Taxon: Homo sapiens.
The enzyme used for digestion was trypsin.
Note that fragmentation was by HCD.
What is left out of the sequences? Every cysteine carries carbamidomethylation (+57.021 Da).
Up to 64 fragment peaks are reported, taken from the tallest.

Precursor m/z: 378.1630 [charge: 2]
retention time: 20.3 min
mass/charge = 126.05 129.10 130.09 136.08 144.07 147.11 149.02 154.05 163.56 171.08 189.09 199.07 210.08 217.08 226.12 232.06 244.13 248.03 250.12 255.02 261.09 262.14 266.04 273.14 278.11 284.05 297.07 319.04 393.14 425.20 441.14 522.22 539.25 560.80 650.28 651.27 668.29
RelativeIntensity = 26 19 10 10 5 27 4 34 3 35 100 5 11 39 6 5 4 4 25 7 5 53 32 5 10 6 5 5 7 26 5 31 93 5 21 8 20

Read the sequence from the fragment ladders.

Neutral mass 754.311 Da (precursor m/z 378.1630, 2+).

y fragments, read from the C-terminus, starting with one water and one proton (19.018):
y1 147.11: +128.09 = K
y2 262.14: +115.03 = D
y3 425.20: +163.06 = Y
y4 539.25: +114.05 = N
y5 668.29: +129.04 = E
Step from the final y ion to the whole peptide (MH+): 87.03 = S

We match the spectrum to SENYDK, calculated mass 754.313 Da.

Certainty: very strong
Assigned peaks: 129.10 [y1-H2O]; 130.09 [y1-NH3]; 136.08 [imm(Y)]; 147.11 [y1]; 189.09 [a2]; 199.07 [b2-H2O]; 217.08 [b2]; 244.13 [y2-H2O]; 250.12 [int(NY-CO)]; 262.14 [y2]; 278.11 [int(NY)]; 393.14 [int(NYD)]; 425.20 [y3]; 522.22 [y4-NH3]; 539.25 [y4]; 650.28 [y5-H2O]; 651.27 [y5-NH3]; 668.29 [y5]